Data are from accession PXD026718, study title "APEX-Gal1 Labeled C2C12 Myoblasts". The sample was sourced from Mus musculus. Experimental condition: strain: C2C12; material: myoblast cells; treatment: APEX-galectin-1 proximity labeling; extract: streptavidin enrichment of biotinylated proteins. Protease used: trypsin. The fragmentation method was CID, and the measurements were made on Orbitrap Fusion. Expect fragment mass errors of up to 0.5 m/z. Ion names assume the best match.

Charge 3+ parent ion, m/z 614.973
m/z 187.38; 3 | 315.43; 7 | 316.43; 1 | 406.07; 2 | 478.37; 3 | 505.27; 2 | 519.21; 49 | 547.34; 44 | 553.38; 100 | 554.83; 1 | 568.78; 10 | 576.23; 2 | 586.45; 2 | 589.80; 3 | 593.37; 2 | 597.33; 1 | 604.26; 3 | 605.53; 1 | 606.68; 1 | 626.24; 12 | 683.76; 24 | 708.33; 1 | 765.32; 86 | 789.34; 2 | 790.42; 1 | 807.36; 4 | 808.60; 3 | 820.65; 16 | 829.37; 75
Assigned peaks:
| m/z | ion |
|---|---|
| 187.38 | b2 |
| 315.43 | b3 |
| 478.37 | b4 |
| 519.21 | y6^2 |
| 553.38 | y11^3 |
| 568.78 | y7^2 |
| 586.45 | y12^3 |
| 589.80 | b10-18^2 |
| 593.37 | b5 |
| 626.24 | y8^2 |
| 683.76 | y9^2 |
| 765.32 | y10^2 |
| 807.36 | b7 |
| 829.37 | y11^2 |
Proposed sequence: SVQYDDVPEYK(+229.16)DR
Confidence in the match: confident
Not ruled out: none found
Modified residues: a TMT 6/10/11-plex tag on K11
Theoretical neutral mass: 1841.8998 Da
Bonds covered: 7 of 12
From protein: CD166 antigen (Alcam, Q61490)